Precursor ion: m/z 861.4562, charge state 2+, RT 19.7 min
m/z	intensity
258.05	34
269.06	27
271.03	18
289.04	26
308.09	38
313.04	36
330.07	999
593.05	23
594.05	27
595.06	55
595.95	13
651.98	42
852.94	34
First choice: RKQEELQHLEQQR
ID confidence: low, 60%
Could also be: none found
Fragment matches:
852.94,p-NH3++

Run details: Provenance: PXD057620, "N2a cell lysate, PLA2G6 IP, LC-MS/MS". Species of origin: Mus musculus. The sample: strain: N2a; material: cell lysate; treatment: IgG control pull-down; medium: DMEM with 10% fetal bovine serum; extract: co-immunoprecipitation, in-gel trypsin digest. The proteins had been digested by trypsin. Tandem mass spectra were obtained on Q Exactive by means of HCD fragmentation.